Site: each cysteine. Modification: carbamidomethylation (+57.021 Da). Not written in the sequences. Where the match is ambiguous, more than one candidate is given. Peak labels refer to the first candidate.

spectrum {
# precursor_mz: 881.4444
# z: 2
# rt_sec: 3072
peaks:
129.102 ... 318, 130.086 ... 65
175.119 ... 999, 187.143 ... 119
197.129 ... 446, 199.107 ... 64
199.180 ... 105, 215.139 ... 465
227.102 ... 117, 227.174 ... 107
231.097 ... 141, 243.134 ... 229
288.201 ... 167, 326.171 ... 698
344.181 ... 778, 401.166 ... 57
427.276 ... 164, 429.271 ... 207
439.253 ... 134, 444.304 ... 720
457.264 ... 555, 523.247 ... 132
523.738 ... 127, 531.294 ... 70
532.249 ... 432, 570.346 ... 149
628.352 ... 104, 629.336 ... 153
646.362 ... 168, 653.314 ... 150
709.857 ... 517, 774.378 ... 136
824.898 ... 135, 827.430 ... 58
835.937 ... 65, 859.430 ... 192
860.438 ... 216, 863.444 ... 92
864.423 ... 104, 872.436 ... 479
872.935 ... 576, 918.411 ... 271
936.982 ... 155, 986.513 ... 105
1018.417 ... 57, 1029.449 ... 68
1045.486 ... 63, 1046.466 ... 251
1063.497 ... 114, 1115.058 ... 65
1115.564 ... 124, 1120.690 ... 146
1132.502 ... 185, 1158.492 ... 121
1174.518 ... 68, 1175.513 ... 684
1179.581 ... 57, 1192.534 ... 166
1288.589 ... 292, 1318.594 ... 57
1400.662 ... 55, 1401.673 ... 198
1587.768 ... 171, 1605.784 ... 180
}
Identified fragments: y1 +R = 175.119, y3 +LR = 444.304, y5 +SD = 646.362, y8 +QCE = 1063.497, y8 2+ = 532.249, y9 +E = 1192.534, y10 2+ +I = 653.314, y11 2+ +L = 709.857, y12 2+ +E = 774.378, y13 2+ +T = 824.898, b2 +LT = 215.139, b3 +E = 344.181, b4 +L = 457.264, b5 +I = 570.346, b11 = 1318.594, b13 +LR = 1587.768, y3-NH3 = 427.276, y5-H2O = 628.352, y5-NH3 = 629.336, y7-NH3 = 918.411, y8-H2O = 1045.486, y8-NH3 = 1046.466, y8-H2O 2+ = 523.247, y8-NH3 2+ = 523.738, y9-H2O = 1174.518, y9-NH3 = 1175.513, y10-NH3 = 1288.589, y11-NH3 = 1401.673, b2-H2O = 197.129, b3-H2O = 326.171, b4-H2O = 439.253, a2 = 187.143, a4 = 429.271, prec-H2O 2+ = 872.436, prec-NH3 2+ = 872.935, internal-LI-CO = 199.180, internal-LI = 227.174, internal-TE = 231.097, internal-EL = 243.134
Suggested sequence: LTELIEQCESDLRR - 0.99
Modifications: only the fixed ones
Calculated mass: 1760.8727 Da
Intensity explained: 80%
Bond coverage: 9 of 13
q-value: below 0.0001
Organism: Dreissena polymorpha
Observed mass: 1760.874 Da
Residues the ladder does not order: Q7-E9, S10-D11, L12-R13

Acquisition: Taxonomy: Dreissena polymorpha. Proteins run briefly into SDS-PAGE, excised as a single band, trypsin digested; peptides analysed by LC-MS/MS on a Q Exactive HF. The protein sample was treated with trypsin for digestion.